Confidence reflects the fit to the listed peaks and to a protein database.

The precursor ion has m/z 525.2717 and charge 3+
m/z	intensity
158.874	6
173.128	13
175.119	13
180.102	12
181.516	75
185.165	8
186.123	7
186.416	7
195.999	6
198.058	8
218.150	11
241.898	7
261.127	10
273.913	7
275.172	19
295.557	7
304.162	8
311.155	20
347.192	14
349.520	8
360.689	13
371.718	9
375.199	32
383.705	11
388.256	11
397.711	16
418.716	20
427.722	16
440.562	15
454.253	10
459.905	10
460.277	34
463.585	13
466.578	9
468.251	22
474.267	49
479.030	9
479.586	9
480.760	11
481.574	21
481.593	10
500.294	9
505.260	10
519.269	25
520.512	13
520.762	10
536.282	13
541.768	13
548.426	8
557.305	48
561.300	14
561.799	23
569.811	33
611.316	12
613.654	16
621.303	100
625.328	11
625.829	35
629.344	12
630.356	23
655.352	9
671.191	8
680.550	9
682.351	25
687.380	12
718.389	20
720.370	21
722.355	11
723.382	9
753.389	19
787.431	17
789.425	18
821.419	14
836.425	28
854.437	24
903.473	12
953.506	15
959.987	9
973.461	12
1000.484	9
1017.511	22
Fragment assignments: y1+ +R = 175.119; y2+ +E = 304.162; y3+ +A = 375.199; y4+ +V = 474.267; y5+ +M(ox) = 621.303; y5++ = 311.155; y6+ +V = 720.370; y6++ = 360.689; y7+ +T = 821.419; b7+ = 611.316; b8+ +A = 682.351; b9+ +A = 753.389; b10+ +T = 854.437; b11+ +V = 953.506; y5-CH4SO+ = 557.305; y15-NH3++ = 722.355; b6-H2O+ = 536.282; b10-H2O+ = 836.425; precursor-H2O+++ = 519.269
Peptide candidates:
  IPGGQTGAATVM(ox)VAER: 99%
Elemental formula: C65H112N20O23S; Monoisotopic mass: 1572.7930 Da; Mass error: +0.2 ppm; Intensity explained: 36%; Bonds covered: 9 of 15; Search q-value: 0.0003; From protein: Fatty acid photodecarboxylase, chloroplastic (FAP, A8JHB7); Residues: 576-591; Species: Chlamydomonas reinhardtii; Residues the ladder does not order: I1-G7

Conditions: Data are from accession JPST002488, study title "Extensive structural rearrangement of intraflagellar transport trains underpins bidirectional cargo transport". The sample was sourced from Chlamydomonas reinhardtii. Sample conditions: strain: CC-4422 (dhc1b-3, mt+); genotype: dhc1b-3 temperature-sensitive dynein-2 heavy chain mutant; material: cilia; treatment: 34 °C for 10 hours, in situ DSSO cross-linking; medium: Tris-acetate-phosphate (TAP); extract: DSSO cross-linked peptides, size exclusion chromatography fraction; fraction: SEC C4. Peptides were produced with trypsin as the protease. MS/MS acquired on Orbitrap Eclipse.